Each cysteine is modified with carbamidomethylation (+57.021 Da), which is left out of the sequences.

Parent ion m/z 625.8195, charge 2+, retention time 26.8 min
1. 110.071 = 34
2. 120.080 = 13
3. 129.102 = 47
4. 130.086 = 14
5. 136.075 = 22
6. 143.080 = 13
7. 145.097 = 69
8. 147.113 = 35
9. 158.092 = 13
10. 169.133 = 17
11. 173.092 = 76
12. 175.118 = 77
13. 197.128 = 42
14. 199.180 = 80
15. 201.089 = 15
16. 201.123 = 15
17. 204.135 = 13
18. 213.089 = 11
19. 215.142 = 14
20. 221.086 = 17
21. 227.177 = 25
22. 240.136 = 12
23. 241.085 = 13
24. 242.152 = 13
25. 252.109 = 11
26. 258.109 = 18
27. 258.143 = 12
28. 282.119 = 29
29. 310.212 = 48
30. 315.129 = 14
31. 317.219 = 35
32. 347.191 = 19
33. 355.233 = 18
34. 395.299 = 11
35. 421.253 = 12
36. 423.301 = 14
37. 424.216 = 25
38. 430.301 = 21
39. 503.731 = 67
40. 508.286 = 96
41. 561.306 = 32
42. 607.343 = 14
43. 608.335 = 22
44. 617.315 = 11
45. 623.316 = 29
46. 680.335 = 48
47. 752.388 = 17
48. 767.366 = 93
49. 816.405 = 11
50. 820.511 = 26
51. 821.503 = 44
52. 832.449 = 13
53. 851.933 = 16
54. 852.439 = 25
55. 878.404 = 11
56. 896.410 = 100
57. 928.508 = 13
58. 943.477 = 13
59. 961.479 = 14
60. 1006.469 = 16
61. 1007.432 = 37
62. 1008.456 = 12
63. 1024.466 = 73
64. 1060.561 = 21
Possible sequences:
- LLQESGN[+0.9840]SFVR, 99%
Modifications: deamidation on N7; Monoisotopic mass: 1249.6303 Da; Error: -4.6 ppm; Bonds covered: 8 of 10; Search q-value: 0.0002; Protein match: 1-phosphatidylinositol 4,5-bisphosphate phosphodiesterase delta-1 (PLCD1, P10895); Protein's organism: Bos taurus; Observed mass: 1249.624 Da; Order taken from the database: F9-V10
Fragment annotation: 175.12 [y1], 421.25 [y3], 508.29 [y4], 623.32 [y5], 680.34 [y6], 767.37 [y7], 896.41 [y8], 1024.47 [y9], 227.18 [b2], 355.23 [b3], 158.09 [y1-NH3], 878.40 [y8-H2O], 1007.43 [y9-NH3], 503.73 [y9-H2O++], 199.18 [a2], 242.15 [internal LQ], 258.11 [internal QE], 120.08 [imm F]

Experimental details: The specimen is from Bos taurus. Experimental condition: strain: Holstein; material: rumen epithelium. Enzyme: trypsin. MS instrument: Q Exactive HF | fragmentation: HCD.